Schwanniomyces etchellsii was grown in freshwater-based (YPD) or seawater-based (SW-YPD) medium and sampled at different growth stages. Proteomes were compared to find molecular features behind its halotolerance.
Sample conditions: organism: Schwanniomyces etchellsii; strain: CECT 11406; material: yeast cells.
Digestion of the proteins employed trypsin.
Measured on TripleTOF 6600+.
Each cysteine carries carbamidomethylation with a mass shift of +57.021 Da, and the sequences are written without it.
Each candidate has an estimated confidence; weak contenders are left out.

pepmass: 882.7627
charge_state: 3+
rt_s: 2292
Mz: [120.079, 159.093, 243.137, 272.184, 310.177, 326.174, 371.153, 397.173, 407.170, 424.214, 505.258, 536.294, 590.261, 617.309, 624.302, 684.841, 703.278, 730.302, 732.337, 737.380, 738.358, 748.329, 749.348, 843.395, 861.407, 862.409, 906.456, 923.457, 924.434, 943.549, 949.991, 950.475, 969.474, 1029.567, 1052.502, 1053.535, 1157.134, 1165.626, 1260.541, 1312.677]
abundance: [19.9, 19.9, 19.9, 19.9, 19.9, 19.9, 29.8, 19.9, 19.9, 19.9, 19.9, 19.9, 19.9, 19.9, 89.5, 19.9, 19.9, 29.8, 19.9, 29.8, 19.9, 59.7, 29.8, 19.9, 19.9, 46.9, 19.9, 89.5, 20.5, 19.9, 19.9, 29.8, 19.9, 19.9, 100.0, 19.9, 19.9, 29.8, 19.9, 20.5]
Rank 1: TGTEMEVIKEESFLEWLAENYK
Estimated confidence: fairly high
Explained intensity: 59%
Backbone bonds with an ion: 9 of 21
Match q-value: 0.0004
Neutral mass: 2645.266 Da
Order not fixed by the main ion series: T1-V7, K9-S12, F13-L14, A18-E19, Y21-K22
Fragment assignments: 1052.502 y8; 624.302 y5; 923.457 y7; 748.329 b7; 862.409 b15^2+; 371.153 b4-H2O; 730.302 b7-H2O; 737.380 y6; 1312.677 y10; 120.079 imm(F); 159.093 imm(W); 243.137 internal-LE; 310.177 y2; 424.214 y3; 732.337 b13-H2O^2+; 843.395 b8-H2O; 861.407 b8; 949.991 y15^2+